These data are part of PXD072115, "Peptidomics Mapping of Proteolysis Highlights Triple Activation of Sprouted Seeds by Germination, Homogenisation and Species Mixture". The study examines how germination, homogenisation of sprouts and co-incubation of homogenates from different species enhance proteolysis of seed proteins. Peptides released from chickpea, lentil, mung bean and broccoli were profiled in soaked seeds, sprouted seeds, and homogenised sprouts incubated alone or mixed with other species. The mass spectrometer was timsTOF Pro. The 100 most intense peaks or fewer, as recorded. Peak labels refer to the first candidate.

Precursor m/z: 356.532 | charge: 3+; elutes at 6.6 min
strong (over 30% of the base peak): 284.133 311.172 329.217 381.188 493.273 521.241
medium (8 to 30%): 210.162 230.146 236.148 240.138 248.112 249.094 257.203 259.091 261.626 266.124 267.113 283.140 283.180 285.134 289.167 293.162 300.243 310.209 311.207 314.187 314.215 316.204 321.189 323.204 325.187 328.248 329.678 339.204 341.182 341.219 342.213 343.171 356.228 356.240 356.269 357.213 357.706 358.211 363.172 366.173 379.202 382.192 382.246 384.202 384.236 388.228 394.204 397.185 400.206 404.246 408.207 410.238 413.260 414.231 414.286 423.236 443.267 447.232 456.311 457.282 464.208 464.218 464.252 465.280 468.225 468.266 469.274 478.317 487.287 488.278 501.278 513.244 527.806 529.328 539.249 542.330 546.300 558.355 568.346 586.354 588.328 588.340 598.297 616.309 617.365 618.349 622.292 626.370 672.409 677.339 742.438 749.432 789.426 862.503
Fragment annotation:
| m/z | ion |
|---|---|
| 284.133 | y(2) |
| 381.188 | y(3) |
| 539.249 | y(5) |
| 230.146 | b(2) |
| 329.217 | b(3) |
| 529.328 | b(5) |
| 586.354 | b(6) |
| 266.124 | y(2)-H2O |
| 267.113 | y(2)-NH3 |
| 363.172 | y(3)-H2O |
| 464.218 | y(4)-H2O |
| 521.241 | y(5)-H2O |
| 622.292 | y(6)-H2O |
| 311.207 | b(3)-H2O |
| 568.346 | b(6)-H2O |
| 558.355 | a(6) |
| 357.213 | internal VVTG |
| 285.134 | y(2) iso1 |
| 382.192 | y(3) iso1 |
Peptide candidates:
1) TKVVTGTPQH, confident, 99%
Modified residues: none | Chemical formula: C46H78N14O15 | Monoisotopic mass: 1066.5771 Da | Cleavages seen: 6 of 9 | Source protein: Seed biotin-containing protein SBP65 (LOC101504303, A0A1S2XET4) | Protein positions: 138-147 | Cleavage: one end was not made by the enzyme